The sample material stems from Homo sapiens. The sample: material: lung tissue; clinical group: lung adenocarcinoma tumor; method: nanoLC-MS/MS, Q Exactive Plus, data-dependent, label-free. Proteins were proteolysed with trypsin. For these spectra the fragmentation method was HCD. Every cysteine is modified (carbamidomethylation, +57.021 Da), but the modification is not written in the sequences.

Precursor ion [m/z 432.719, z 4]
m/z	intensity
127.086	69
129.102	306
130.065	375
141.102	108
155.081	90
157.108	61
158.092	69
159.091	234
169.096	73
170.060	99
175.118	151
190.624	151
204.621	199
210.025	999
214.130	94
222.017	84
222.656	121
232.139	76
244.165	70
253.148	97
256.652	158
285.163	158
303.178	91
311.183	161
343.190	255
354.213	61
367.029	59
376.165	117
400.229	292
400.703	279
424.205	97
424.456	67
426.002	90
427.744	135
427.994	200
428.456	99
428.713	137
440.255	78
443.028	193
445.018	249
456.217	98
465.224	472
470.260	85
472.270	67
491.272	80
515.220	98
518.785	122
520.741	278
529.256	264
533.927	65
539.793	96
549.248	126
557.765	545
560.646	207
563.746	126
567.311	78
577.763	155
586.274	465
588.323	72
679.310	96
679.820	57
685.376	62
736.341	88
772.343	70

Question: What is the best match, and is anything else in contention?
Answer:
1. KKNWGGQEDREPAGR: confident

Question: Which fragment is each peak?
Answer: b2²⁺ 129.102, internal-PA-CO 141.102, y1-H2O 157.108, y1-NH3 158.092, imm W 159.091, internal-PA 169.096, y1 175.118, y2-H2O 214.130, y2 232.139, y3 303.178, y6²⁺ 343.190, b3-NH3 354.213, y4 400.229, y7²⁺ 400.703, b8-NH3²⁺ 456.217, y8²⁺ 465.224, y9-NH3²⁺ 520.741, y9²⁺ 529.256, y14³⁺ 533.927, y10-NH3²⁺ 549.248, y10²⁺ 557.765, y11-NH3²⁺ 577.763, y11²⁺ 586.274, y12²⁺ 679.310, y6 685.376, y13²⁺ 736.341

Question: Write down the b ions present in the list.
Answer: b2.